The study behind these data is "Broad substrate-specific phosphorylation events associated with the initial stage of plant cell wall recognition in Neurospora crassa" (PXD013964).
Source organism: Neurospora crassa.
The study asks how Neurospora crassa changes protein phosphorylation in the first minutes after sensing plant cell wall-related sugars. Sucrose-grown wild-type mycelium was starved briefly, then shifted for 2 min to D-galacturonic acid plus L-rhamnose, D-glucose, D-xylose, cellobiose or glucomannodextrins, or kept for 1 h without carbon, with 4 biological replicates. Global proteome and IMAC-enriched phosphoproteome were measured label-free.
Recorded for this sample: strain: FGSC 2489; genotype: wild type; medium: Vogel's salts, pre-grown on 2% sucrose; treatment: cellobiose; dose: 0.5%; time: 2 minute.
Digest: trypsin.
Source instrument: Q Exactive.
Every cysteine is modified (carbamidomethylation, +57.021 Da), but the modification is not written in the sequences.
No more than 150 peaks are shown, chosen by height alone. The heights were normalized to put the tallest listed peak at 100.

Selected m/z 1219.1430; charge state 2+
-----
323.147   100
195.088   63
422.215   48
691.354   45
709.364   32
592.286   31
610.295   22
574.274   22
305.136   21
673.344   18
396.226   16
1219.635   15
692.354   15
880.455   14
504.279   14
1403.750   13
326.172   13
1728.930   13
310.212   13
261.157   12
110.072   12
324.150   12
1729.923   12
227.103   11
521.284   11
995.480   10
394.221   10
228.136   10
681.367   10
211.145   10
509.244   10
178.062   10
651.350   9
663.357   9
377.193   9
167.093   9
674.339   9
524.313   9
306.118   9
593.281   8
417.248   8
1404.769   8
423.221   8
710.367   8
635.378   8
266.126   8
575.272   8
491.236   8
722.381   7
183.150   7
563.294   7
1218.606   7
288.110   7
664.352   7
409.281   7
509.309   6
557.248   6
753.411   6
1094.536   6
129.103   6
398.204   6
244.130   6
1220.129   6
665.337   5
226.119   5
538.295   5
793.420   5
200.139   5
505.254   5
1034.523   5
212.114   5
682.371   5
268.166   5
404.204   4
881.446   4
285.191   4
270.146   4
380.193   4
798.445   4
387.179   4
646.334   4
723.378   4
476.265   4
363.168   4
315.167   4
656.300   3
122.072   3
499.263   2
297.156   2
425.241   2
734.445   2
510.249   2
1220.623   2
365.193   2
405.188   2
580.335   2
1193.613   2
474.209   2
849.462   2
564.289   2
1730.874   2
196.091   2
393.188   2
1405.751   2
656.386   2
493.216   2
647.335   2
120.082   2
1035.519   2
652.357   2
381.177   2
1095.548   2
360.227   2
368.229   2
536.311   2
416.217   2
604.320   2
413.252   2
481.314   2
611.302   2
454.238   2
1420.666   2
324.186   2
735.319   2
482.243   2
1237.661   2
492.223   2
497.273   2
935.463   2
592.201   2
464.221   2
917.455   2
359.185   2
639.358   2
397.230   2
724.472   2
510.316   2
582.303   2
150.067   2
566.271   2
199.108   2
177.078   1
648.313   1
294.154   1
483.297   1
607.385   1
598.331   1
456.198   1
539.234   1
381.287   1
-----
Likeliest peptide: GHQVSTVPEVPLVVDSAAFSGVNK (99%)
Modified residues: none
Molecular formula: C108H173N29O35
Calculated mass: 2436.2649 Da
Intensity explained: 69%
Bond coverage: 19 of 23
Source protein: 60S ribosomal protein L4-A (NCU03757, Q1K7B7)
Location: 140-163
Order taken from the database: G1-H2, P8-E9, P11-L12, N23-K24
Ion assignments:
261.157  y2 +NK
360.227  y3 +V
417.248  y4 +G
504.279  y5 +S
651.350  y6 +F
722.381  y7 +A
793.420  y8 +A
880.455  y9 +S
995.480  y10 +D
1094.536  y11 +V
1193.613  y12 +V
1403.750  y14 +PL
1728.930  y17 +PEV
195.088  b2 +GH
323.147  b3 +Q
422.215  b4 +V
509.244  b5 +S
610.295  b6 +T
709.364  b7 +V
935.463  b9 +PE
1034.523  b10 +V
129.103  y1-H2O
244.130  y2-NH3
177.078  b2-H2O
305.136  b3-H2O
306.118  b3-NH3
404.204  b4-H2O
405.188  b4-NH3
491.236  b5-H2O
492.223  b5-NH3
592.286  b6-H2O
691.354  b7-H2O
917.455  b9-H2O
663.357  b13-H2O^2
849.462  b17-H2O^2
167.093  a2
394.221  a4
582.303  a6
681.367  a7
183.150  internal-PL-CO
199.108  internal-PE-CO
200.139  internal-QV-CO
211.145  internal-PL
227.103  internal-PE
228.136  internal-QV
266.126  internal-HQ
297.156  internal-QVS-H2O
310.212  internal-VPL
315.167  internal-QVS
326.172  internal-VPE
363.168  internal-AFSG
365.193  internal-HQV
409.281  internal-VPLV
416.217  internal-QVST
423.221  internal-PEVP
425.241  internal-VPEV
536.311  internal-PEVPL
635.378  internal-PEVPLV
110.072  immonium H
120.082  immonium F
196.091  b2 isotope
324.150  b3 isotope
510.249  b5 isotope
611.302  b6 isotope
652.357  y6 isotope
682.371  a7 isotope
692.354  b7-H2O isotope
710.367  b7 isotope
723.378  y7 isotope
1035.519  b10 isotope
1095.548  y11 isotope
1729.923  y17 isotope